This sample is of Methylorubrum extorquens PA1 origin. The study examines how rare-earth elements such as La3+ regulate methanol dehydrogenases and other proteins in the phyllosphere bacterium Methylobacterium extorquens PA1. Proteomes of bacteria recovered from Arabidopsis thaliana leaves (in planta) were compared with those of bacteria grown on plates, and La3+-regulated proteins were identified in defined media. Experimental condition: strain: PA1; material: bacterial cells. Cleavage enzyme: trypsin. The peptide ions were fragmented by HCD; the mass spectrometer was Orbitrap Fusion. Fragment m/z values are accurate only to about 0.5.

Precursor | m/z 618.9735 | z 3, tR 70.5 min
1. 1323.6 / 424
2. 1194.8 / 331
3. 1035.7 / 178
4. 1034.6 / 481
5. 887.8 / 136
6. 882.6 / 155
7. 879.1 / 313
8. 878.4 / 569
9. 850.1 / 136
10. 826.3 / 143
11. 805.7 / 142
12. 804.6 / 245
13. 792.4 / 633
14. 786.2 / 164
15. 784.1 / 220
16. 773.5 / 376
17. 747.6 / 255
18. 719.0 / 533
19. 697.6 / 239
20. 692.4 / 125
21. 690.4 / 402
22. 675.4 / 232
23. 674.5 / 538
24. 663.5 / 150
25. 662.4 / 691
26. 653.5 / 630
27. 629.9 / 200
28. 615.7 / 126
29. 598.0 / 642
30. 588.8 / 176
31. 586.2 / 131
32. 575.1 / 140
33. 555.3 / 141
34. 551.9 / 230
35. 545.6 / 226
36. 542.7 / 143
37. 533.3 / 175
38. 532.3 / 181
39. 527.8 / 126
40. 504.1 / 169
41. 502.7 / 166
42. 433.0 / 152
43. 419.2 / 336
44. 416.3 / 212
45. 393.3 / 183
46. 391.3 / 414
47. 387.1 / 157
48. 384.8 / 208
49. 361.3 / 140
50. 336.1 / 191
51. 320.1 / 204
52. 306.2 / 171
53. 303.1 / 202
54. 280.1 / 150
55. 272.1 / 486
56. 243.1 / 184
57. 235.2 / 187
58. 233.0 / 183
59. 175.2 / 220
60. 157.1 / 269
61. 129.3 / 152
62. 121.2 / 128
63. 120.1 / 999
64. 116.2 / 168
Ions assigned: 120.1 Imm-F | 662.4 y10++ | 598.0 y9++ | 792.4 y12++ | 653.5 y10-H2O++ | 878.4 y14++ | 674.5 y5 | 719.0 y11++ | 272.1 b3 | 1034.6 y8 | 1323.6 y10 | 391.3 a4 | 773.5 y6 | 419.2 b4 | 1194.8 y9 | 157.1 b2 | 675.4 y5 iso1 | 175.2 y1 | 416.3 y3 | 303.1 y2 | 532.3 b5 | 1035.7 y8 iso1 | 850.1 y13++ | 586.2 y14+++
Peptide call: VGDFIEC(+57.02)FNVEEIKR
Estimated confidence: high
Elemental formula: C82H127N21O26S; Theoretical neutral mass: 1853.8982 Da; Precursor mass error: +0.3 ppm; Explained intensity: 58%